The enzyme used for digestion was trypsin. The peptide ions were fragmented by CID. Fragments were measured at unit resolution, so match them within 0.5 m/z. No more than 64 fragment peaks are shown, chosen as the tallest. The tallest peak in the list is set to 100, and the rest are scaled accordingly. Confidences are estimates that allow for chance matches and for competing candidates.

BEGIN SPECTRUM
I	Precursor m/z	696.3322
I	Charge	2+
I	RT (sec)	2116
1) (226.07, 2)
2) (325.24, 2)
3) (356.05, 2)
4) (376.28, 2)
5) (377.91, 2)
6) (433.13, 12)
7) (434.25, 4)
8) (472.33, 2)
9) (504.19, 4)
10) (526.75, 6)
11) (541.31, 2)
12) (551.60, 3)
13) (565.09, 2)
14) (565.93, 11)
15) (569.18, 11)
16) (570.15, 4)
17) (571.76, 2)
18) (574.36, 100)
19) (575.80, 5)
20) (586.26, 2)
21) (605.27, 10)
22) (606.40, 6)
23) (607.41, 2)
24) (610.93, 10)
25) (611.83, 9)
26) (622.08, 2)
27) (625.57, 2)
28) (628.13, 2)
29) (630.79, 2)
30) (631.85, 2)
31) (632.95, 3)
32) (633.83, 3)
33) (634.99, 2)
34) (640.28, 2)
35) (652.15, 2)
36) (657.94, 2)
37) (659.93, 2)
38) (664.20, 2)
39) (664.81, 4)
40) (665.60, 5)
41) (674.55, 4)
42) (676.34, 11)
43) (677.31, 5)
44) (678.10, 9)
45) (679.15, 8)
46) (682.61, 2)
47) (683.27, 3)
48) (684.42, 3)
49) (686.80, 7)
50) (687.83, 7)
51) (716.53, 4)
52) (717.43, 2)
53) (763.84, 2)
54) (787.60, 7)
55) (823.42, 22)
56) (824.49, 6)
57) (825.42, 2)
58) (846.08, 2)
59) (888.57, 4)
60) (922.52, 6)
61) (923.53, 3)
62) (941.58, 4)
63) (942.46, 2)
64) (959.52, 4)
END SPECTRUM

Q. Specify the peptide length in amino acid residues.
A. The peptide is 13 residues long.

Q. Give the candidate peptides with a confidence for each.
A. DEPQVFATAGSNR [99%]

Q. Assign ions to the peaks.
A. 433.13 (y4), 504.19 (y5), 605.27 (y6), 676.34 (y7), 823.42 (y8), 922.52 (y9), 574.36 (y11 2+), 569.18 (b5), 716.53 (b6), 888.57 (b8), 959.52 (b9), 941.58 (b9-H2O), 541.31 (a5), 434.25 (y4 isotope), 570.15 (b5 isotope), 677.31 (y7 isotope), 717.43 (b6 isotope), 824.49 (y8 isotope), 923.53 (y9 isotope)

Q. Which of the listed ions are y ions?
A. y4, y5, y6, y7, y8, y9 and y11.

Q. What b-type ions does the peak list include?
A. b5, b6, b8 and b9.